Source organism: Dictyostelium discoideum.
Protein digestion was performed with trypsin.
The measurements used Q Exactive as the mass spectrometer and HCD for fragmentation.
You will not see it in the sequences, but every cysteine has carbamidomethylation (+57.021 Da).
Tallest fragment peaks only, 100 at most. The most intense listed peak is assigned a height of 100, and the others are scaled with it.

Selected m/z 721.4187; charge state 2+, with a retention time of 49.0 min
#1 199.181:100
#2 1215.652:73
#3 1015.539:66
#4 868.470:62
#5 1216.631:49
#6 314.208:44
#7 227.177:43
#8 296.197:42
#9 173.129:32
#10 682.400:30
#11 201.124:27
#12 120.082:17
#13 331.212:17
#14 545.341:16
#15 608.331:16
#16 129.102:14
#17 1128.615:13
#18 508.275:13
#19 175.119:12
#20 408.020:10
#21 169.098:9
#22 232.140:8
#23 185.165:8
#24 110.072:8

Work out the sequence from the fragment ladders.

Precursor m/z 721.4187, charge 2+, neutral mass 1440.823 Da.

y ions, from the C-terminus, starting at water plus a proton (19.018):
y1 175.119: +156.101 = R
y2 232.140: +57.021 = G
y3 331.212: +99.072 = V
y5 545.341: +214.129 = a gap consistent with L/I + T
y6 682.400: +137.059 = H
y? 868.470: +186.070 = a gap consistent with W, or A + D, or E + G
y? 1015.539: +147.069 = F
y? 1128.615: +113.076 = L/I
y? 1215.652: +87.037 = S
Whole peptide (MH+) minus the last y ion: 226.18 = a gap consistent with L/I + L/I

b ions: N-terminus first, starting mass one proton (1.007):
b2 227.177: +226.170 = a gap consistent with L/I + L/I
b3 314.208: +87.031 = S

These steps get as far as <gap 226.170>SLF<gap 186.070>H<gap 214.129>VGR, leaving the gaps open. Each L may be isoleucine.

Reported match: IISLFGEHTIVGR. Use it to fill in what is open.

II weighs 226.168, for the gap of 226.170.
GE weighs 186.064, for the gap of 186.070.
TI weighs 214.132, for the gap of 214.129.
Whole peptide: calculated 1440.809 Da, measured 1440.823.

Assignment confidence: 0.99
Assigned peaks: {"imm H": 110.072, "imm F": 120.082, "internal IS-28": 173.129, "y1": 175.119, "a2": 199.181, "internal IS": 201.124, "b2": 227.177, "y2": 232.140, "b3-18": 296.197, "b3": 314.208, "y3": 331.212, "y9^2": 508.275, "y5": 545.341, "y11^2": 608.331, "y6": 682.400, "y8": 868.470, "y9": 1015.539, "y10": 1128.615, "y11": 1215.652}